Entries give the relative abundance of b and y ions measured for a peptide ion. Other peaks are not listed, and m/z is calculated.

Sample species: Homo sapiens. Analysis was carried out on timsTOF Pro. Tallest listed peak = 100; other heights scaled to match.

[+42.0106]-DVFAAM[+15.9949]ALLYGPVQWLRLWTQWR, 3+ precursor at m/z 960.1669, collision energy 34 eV
523.288 65 y7^2+
776.384 100 y5
786.433 72 y11^2+
863.470 47 y13^2+
1045.569 51 y7
1344.732 63 y9

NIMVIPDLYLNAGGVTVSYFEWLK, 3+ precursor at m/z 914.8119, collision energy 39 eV
359.175 57 b3
458.243 72 b4
571.327 100 b5
885.451 8 y6
1059.554 43 b9
1071.551 37 y8

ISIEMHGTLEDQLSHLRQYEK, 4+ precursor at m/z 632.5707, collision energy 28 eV
276.155 42 y2
439.219 64 y3
487.264 55 y7^2+
530.780 97 y8^2+
567.277 25 y4
651.352 63 y10^2+
708.865 48 y11^2+
711.349 40 b6
723.378 81 y5
773.386 81 y12^2+
836.462 62 y6
869.419 81 b8
880.452 91 y14^2+
908.963 100 y15^2+
973.521 20 y7
977.492 49 y16^2+
1043.013 97 y17^2+
1060.553 26 y8
1107.534 43 y18^2+
1354.631 36 b12

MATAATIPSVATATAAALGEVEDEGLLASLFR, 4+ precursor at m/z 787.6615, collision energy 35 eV
353.716 47 y6^2+
410.258 26 y7^2+
435.271 33 y3
674.859 14 y12^2+
706.425 100 y6
819.509 47 y7
859.952 30 y16^2+

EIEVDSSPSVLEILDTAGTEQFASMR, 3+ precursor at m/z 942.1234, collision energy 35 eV
306.152 32 y5^2+
306.159 29 y2
372.177 30 b3
393.191 46 y3
464.229 54 y4
471.245 40 b4
586.272 47 b5
611.297 100 y5
657.293 39 y12^2+
673.304 5 b6
739.356 48 y6
760.336 30 b7
770.377 38 y14^2+
834.898 38 y15^2+
868.398 35 y7
891.441 84 y16^2+
969.446 66 y8
1026.467 41 y9
1043.489 34 b10
1177.563 37 y22^2+
1198.552 17 y11
1313.579 14 y12